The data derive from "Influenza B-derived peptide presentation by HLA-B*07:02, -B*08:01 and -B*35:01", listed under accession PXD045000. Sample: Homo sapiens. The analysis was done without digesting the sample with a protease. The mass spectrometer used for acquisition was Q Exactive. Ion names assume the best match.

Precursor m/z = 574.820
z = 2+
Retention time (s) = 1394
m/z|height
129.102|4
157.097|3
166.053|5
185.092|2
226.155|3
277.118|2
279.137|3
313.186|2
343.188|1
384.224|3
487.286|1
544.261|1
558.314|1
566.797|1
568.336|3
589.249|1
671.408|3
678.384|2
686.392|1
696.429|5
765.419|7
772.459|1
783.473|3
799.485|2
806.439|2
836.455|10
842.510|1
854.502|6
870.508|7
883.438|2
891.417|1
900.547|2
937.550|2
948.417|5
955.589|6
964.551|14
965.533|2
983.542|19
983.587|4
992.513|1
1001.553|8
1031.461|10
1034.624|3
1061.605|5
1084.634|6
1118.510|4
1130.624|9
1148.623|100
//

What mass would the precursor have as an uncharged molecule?
By the relation M = (m/z − 1.00728) × 2, M is 1147.625 Da.

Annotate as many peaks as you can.
157.097 [a2], 166.053 [y1], 185.092 [b2], 279.137 [y2], 313.186 [b3], 384.224 [b4], 678.384 [y6], 686.392 [b7], 765.419 [y7], 772.459 [y8-CH4SO], 836.455 [y8], 842.510 [a9], 870.508 [b9], 900.547 [y9-CH4SO], 955.589 [a10], 964.551 [y9], 983.587 [b10], 1061.605 [y10]

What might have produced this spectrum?
SPKASSKLAIM[Oxidation], probability 99%

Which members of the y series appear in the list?
y1, y2, y6, y7, y8, y9 and y10.

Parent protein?
Replication factor C subunit 1 (RFC1, P35251), residues 312 to 322.

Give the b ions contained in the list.
b2, b3, b4, b7, b9 and b10.